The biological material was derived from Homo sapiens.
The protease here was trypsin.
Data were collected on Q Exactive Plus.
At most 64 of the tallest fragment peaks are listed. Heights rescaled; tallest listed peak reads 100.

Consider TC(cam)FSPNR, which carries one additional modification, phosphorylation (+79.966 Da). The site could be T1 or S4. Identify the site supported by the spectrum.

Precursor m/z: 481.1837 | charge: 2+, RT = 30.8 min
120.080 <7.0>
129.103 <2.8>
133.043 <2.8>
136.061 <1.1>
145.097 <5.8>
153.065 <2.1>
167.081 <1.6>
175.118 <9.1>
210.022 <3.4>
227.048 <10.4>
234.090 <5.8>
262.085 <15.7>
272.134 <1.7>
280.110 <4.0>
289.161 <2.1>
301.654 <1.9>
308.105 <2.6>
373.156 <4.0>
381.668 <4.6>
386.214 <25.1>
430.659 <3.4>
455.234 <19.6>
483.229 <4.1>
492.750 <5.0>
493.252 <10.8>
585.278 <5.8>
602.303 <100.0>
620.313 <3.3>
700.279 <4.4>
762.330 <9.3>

It is S4, and not T1, that fits b2 at 262.085, y6++ at 430.659 and y5 at 700.279. Answer: S4 (TC(cam)FS(ph)PNR).

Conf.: confident, 99%
Peak annotations: 602.30 = y5-H3PO4, 386.21 = y3, 455.23 = y4-H3PO4, 262.09 = b2, 762.33 = y6-H3PO4, 175.12 = y1, 120.08 = imm. F, 234.09 = a2, 381.67 = y6-H3PO4++, 700.28 = y5, 280.11 = int. C(cam)F-CO, 430.66 = y6++, 133.04 = imm. C(cam), 308.11 = int. C(cam)F, 289.16 = y2, 301.65 = y5-H3PO4++, 272.13 = y2-NH3